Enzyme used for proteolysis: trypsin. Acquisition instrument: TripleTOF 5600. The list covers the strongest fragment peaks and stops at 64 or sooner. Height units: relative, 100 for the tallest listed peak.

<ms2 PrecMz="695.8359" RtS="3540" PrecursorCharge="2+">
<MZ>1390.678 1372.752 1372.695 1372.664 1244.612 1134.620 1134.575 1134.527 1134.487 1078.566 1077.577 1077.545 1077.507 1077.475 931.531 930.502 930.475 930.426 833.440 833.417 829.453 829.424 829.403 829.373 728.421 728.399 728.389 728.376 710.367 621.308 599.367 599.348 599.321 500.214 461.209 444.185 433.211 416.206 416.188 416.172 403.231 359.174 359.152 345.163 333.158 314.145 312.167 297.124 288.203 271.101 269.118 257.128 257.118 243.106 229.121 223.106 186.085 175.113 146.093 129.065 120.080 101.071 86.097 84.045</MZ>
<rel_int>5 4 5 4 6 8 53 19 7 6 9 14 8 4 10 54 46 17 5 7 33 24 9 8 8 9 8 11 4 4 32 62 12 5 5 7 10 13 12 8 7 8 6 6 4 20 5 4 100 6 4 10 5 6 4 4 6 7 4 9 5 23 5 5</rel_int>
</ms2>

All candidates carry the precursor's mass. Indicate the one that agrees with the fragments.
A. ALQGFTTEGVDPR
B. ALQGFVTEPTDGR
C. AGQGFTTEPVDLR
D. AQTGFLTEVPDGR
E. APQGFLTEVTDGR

The answer is AGQGFTTEPVDLR, option C. The b and y ions that match come to 1 for A, 1 for B, 13 for C, 1 for D and 1 for E.

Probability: 0.99
Peak assignments: 175.11 [y1]; 288.20 [y2]; 403.23 [y3]; 599.35 [y5]; 728.39 [y6]; 829.45 [y7]; 930.50 [y8]; 1077.55 [y9]; 1134.58 [y10]; 129.07 [b2]; 257.13 [b3]; 314.15 [b4]; 461.21 [b5]; 710.37 [y6-H2O]; 1244.61 [y11-H2O]; 297.12 [b4-NH3]; 444.19 [b5-NH3]; 101.07 [a2]; 229.12 [a3]; 433.21 [a5]; 1390.68 [p]; 186.09 [int. GQ]; 243.11 [int. GQG]; 333.16 [int. QGF]; 84.05 [imm(E-H2O)]; 86.10 [imm(L/I)]; 120.08 [imm(F)]; 1078.57 [y9 M+1]